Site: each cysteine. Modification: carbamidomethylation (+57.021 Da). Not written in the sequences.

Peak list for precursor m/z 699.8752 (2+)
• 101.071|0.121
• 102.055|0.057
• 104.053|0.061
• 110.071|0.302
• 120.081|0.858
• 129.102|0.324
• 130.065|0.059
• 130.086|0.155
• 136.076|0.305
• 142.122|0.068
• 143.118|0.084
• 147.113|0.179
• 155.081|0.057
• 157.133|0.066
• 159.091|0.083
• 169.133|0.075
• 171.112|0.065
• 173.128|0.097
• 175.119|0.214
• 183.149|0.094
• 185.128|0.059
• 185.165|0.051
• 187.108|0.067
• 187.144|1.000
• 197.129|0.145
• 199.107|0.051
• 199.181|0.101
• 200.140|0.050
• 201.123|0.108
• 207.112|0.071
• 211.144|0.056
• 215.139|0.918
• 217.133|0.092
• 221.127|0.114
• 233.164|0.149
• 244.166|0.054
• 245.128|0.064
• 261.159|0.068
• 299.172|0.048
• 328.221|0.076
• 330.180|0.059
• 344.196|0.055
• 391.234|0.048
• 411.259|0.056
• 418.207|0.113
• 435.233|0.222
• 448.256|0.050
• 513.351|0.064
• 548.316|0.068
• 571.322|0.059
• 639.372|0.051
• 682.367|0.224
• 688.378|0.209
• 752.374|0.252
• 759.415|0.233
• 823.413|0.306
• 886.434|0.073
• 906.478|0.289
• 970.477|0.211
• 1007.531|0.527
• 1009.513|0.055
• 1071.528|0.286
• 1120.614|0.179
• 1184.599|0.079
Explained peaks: 175.119 (y1), 435.233 (y3), 548.316 (y4), 752.374 (y6), 823.413 (y7), 970.477 (y8), 1071.528 (y9), 1184.599 (y10), 215.139 (b2), 328.221 (b3), 418.207 (y3-NH3), 688.378 (y6-CH4SO), 759.415 (y7-CH4SO), 906.478 (y8-CH4SO), 1007.531 (y9-CH4SO), 1120.614 (y10-CH4SO), 197.129 (b2-H2O), 411.259 (b4-H2O), 187.144 (a2), 183.149 (internal IP-CO), 211.144 (internal IP), 104.053 (Imm-M), 120.081 (Imm-F), 136.076 (Imm-Y)
Best candidate: TLITFAGM[Oxidation]IPYR
Confidence in the match: 99%
Calculated monoisotopic mass: 1397.7377 Da | Precursor error: -1.3 ppm | Bond coverage: 8 of 11 | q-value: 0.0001 | Measured neutral mass: 1397.736 Da | Order not shown by the fragments: T1-L2, G7-M8, P10-Y11

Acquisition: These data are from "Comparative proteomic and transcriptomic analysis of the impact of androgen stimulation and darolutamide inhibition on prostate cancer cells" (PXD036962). The sample comes from Homo sapiens. Conditions of this sample: strain: VCaP; material: prostate cancer cell line. Enzymatic digestion was performed using trypsin. Recorded with HCD fragmentation (instrument: Q Exactive Plus).